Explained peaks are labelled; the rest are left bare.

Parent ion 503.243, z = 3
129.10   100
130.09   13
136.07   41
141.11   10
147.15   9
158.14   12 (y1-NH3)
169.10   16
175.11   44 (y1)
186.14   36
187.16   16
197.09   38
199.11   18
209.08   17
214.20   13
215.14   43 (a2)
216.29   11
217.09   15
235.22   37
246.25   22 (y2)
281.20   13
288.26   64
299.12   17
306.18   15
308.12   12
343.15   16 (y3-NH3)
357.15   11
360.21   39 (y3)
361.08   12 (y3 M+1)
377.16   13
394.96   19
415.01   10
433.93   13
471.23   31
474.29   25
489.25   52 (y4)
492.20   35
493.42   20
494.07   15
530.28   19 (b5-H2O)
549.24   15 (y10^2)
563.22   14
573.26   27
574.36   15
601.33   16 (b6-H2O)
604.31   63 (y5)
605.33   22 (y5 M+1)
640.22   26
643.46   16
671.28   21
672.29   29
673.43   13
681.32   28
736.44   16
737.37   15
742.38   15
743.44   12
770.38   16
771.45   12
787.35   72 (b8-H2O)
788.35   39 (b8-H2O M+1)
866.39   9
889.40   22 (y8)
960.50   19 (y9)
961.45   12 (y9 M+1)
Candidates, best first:
1. EIAPHAADVDENAR (very high)
Modifications: none; Chemical formula: C62H98N20O24; Theoretical neutral mass: 1506.7063 Da; Explained intensity: 35%; Protein match: Probable acyl-CoA dehydrogenase fadE25 (MSMEG_1821, A0QTF4); Position in protein: 33-46; Organism: Mycolicibacterium smegmatis; Residues whose order the peaks leave open: E1-P4, A7-V9

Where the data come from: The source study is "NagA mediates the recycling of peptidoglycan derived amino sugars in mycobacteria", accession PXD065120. Species sampled: Mycolicibacterium smegmatis. Sample conditions: material: whole cells; medium: Middlebrook 7H9; time: mid-exponential phase (OD600 0.8); genotype: nagA deletion mutant. Digestion: trypsin. Run on Orbitrap Fusion. Fragment tolerance: 0.5 m/z.